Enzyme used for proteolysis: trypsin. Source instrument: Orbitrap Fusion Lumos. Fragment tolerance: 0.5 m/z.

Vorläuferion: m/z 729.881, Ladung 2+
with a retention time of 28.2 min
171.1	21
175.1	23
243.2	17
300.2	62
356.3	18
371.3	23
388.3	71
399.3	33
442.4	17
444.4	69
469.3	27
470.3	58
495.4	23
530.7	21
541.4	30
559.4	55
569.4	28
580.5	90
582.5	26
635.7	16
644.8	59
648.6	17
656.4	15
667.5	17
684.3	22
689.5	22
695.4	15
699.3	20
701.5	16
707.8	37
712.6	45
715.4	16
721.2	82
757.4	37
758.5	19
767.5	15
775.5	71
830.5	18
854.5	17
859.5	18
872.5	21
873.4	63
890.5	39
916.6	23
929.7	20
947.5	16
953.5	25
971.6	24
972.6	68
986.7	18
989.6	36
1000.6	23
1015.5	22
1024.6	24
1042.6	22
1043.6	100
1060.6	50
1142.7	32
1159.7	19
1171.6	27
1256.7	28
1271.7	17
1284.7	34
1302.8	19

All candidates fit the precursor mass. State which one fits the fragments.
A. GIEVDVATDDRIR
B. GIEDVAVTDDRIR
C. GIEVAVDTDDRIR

It is C, GIEVAVDTDDRIR. The matched b and y ions number 18 for A, 15 for B and 23 for C.

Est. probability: 99%
Peak annotations:
171.1  b2
175.1  y1
300.2  b3
371.3  a4
388.3  y6^2
399.3  b4
442.4  a5
444.4  y3
470.3  b5
495.4  y8^2
541.4  y4-H2O or a6
559.4  y4
569.4  b6
580.5  y10^2
644.8  y11^2
656.4  y5-H2O or a7
684.3  b7
701.5  y12^2
721.2  p-H2O^2
767.5  b8-H2O
775.5  y6
872.5  y7-H2O or a9
890.5  y7
971.6  y8-H2O
989.6  y8
1015.5  b10
1042.6  y9-H2O
1060.6  y9
1159.7  y10
1171.6  b11
1256.7  a12
1271.7  y11-NH3
1284.7  b12